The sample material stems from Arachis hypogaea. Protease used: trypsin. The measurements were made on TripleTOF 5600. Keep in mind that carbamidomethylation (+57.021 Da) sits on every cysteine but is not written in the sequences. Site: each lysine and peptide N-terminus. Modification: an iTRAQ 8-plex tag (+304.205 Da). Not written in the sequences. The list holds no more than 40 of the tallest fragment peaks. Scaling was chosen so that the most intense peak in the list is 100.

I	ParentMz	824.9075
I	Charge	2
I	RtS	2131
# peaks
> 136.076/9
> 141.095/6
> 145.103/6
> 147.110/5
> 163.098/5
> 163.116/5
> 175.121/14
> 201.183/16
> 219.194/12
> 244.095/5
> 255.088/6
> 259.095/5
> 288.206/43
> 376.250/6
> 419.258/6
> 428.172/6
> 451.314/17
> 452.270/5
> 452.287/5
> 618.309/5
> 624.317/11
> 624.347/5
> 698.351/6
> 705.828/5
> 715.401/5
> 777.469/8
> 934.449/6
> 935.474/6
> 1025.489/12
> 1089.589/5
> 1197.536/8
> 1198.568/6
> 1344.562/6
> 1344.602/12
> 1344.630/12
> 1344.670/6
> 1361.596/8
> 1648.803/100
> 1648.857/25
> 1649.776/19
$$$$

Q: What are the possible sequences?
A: FGDYFPGTGDLR (99%)

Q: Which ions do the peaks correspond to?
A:
m/z 136.08: imm. Y
m/z 175.12: y1
m/z 288.21: y2
m/z 428.17: internal PGTGD
m/z 452.29: b1
m/z 618.31: y6
m/z 624.32: b3
m/z 698.35: y7-NH3
m/z 934.45: b5
m/z 1025.49: y9
m/z 1197.54: y11
m/z 1361.60: b10
m/z 1648.80: precursor

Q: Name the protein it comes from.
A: Histone deacetylase (Ahy_B01g052399, A0A445APC9), residues 210 to 221; the same sequence is also encoded elsewhere (other genes: 1).

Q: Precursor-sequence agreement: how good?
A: The theoretical value, m/z 824.9173, yields a relative error of -11.8 ppm.

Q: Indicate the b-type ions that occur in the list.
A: b1, b3, b5 and b10.

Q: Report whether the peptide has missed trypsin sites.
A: Zero.